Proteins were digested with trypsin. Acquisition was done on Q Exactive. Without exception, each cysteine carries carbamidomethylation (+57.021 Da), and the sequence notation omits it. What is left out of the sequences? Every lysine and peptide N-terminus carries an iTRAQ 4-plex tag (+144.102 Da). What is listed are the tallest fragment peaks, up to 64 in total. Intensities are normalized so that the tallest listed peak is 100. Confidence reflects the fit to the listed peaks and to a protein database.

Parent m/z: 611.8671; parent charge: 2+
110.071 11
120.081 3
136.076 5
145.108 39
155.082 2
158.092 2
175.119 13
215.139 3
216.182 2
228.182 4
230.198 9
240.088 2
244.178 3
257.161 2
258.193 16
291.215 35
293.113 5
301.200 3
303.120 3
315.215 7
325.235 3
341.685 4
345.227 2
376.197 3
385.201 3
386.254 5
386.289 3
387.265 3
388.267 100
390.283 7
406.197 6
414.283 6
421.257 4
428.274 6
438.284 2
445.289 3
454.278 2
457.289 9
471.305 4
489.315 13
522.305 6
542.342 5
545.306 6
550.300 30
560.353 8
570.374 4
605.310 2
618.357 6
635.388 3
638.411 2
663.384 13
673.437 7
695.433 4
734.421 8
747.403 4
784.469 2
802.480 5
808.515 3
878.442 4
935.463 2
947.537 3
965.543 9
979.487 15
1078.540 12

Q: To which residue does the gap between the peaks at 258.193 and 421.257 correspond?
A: Delta = 163.064; match: tyrosine (Y) (residue mass 163.063).

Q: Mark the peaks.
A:
ion	m/z
Imm-Y	136.08
cleaved tag	145.11
a1	230.20
b1	258.19
y1	291.22
int. YE	293.11
y2	388.27
int. YEL	406.20
b2	421.26
y3-18	471.31
y3	489.32
a3	522.31
y4-18	542.34
b3	550.30
y4	560.35
a4	635.39
b4	663.38
y5	673.44
b5	734.42
y6-18	784.47
y6	802.48
y7-18	947.54
y7	965.54

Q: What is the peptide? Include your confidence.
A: IYELATPK, probability 99%

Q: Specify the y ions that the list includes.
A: y1, y2, y3, y4, y5, y6 and y7.

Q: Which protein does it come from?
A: Sperm microtubule associated protein 2 (Spmap2, Q9JMB1), residues 362 to 369.